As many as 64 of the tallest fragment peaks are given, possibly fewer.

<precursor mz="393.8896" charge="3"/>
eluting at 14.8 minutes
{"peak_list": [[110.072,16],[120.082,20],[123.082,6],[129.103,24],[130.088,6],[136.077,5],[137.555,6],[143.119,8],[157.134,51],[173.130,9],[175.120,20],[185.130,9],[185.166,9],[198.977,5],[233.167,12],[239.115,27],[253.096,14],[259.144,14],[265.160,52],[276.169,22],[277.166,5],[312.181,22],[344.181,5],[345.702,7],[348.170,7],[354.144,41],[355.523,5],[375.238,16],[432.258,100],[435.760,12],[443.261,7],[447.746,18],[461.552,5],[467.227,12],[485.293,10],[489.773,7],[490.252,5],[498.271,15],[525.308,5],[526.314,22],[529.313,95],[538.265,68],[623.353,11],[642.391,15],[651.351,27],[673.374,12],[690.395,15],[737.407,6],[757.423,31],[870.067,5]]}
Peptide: AITHDLPGVTR (0.99)
Modifications: none
Calculated mass: 1178.6408 Da
Intensity explained: 70%
Backbone bonds with an ion: 9 of 10
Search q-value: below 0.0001
Source protein: GTPase Der (der, A0A4P6HIC9)
Residues: 28-38
Order taken from the database: A1-I2
Peak assignments: y1 (175.120); y2 (276.169); y3 (375.238); y4 (432.258); y5 (529.313); y5^2 (265.160); y7 (757.423); y8^2 (447.746); y9^2 (498.271); b2 (185.130); b5 (538.265); b6 (651.351); y2-NH3 (259.144); a2 (157.134); a6 (623.353); int(TH) (239.115); int(HD) (253.096); int(THD) (354.144); int(ITHD) (467.227); imm(H) (110.072)

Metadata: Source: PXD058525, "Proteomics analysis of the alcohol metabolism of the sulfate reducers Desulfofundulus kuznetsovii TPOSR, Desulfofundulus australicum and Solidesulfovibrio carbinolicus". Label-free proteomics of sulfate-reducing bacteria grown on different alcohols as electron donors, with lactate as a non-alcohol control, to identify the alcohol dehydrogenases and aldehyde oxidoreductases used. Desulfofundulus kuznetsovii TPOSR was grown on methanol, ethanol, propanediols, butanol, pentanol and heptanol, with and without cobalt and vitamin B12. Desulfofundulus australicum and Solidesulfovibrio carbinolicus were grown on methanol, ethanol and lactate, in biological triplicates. Experimental condition: material: cells; genotype: wild type; treatment: electron donor: ethanol; dose: 20 mM; medium: sulfate basal medium with cobalt and vitamin B12; time: mid-exponential phase. Digested with trypsin. For these measurements the instrument was Orbitrap Exploris 480 and fragmentation was done by HCD.